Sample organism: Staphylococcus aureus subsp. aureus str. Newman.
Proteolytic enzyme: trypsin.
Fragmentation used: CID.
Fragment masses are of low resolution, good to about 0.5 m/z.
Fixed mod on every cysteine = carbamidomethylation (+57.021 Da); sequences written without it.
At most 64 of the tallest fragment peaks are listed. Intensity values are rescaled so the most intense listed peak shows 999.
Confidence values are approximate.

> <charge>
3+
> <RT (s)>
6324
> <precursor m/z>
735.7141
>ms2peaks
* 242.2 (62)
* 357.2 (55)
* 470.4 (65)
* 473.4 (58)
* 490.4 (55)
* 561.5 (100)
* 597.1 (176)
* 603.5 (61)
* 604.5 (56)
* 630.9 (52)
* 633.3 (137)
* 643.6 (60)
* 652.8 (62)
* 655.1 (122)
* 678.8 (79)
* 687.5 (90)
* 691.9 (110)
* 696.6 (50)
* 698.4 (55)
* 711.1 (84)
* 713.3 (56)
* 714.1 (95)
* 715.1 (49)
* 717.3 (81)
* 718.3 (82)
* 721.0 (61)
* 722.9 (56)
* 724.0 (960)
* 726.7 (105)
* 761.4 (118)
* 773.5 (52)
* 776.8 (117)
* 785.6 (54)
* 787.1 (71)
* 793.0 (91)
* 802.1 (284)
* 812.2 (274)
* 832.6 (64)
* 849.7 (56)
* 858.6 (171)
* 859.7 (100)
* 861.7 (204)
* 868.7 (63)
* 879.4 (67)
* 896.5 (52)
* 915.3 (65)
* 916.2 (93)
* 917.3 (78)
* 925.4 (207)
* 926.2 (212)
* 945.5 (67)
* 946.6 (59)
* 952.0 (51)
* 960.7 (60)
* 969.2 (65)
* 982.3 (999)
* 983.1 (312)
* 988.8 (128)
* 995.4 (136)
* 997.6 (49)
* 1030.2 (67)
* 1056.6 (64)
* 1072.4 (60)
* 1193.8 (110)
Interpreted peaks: 357.2 y3 | 470.4 y4 | 490.4 b4 | 561.5 b11-H2O(2+) | 603.5 b5 | 633.3 y5 | 687.5 b13(2+) | 714.1 b14-H2O(2+) | 717.3 b7 | 722.9 b14(2+) | 761.4 y6 | 773.5 y14(2+) | 787.1 b15(2+) | 793.0 y15-H2O(2+) | 802.1 y15(2+) | 832.6 y7 | 858.6 y16(2+) | 916.2 b17-H2O(2+) | 925.4 b17(2+) | 960.7 b18(2+) | 988.8 y18(2+) | 995.4 y8
ID: QTFLLGGGHDIAYAQYLATR(+10) [confident]
Formula: C94[13C]6H151N23[15N]4O29
Monoisotopic mass: 2204.1254 Da
Precursor error: -2.2 ppm
Share of listed intensity explained: 29%
Bond coverage: 12 of 19
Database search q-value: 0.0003
Protein: Formimidoylglutamase (hutG, A6QJH5)
Observed mass: 2204.120 Da